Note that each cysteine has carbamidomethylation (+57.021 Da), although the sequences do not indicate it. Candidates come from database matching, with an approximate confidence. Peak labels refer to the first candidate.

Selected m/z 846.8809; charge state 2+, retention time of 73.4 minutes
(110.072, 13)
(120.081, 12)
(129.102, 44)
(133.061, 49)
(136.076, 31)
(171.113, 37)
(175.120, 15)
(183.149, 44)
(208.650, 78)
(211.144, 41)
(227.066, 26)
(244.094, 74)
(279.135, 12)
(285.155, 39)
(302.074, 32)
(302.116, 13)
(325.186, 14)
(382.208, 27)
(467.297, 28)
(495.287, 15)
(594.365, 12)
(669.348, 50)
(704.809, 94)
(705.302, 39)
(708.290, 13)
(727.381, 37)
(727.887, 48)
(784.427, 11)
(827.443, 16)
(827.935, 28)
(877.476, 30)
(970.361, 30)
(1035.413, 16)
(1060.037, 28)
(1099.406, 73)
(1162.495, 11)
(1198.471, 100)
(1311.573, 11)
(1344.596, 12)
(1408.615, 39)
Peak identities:
175.120 y1+
708.290 y6+
970.361 y8+
1099.406 y9+
1198.471 y10+
1311.573 y11+
1408.615 y12+
704.809 y12++
171.113 b2+
285.155 b3+
382.208 b4+
495.287 b5+
594.365 b6+
1035.413 y9-CH4SO+
467.297 a5+
325.186 internal-NPI
Peptide candidates:
1) VANPIVEM(ox)DGDEMTR, probability 95%
Mods: oxidation on M8
Formula: C68H113N19O27S2
Intensity explained: 42%
Cleavages seen: 8 of 14
Protein: Cytosolic isocitrate dehydrogenase [NADP] (CICDH, Q9SRZ6)
Protein's organism: Arabidopsis thaliana
Neutral mass: 1691.747 Da
Order not shown by the fragments: V1-A2, M8-D9, G10-T14

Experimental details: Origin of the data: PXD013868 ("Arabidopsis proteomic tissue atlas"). The sample under study is from Arabidopsis thaliana. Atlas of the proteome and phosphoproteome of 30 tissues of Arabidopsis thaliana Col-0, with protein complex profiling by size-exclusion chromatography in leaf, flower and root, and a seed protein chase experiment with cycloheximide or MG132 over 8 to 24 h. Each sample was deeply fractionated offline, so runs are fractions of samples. Recorded for this sample: strain: Columbia-0; genotype: wild type. Cleavage enzyme: trypsin. Acquisition details: instrument Q Exactive HF, fragmentation HCD.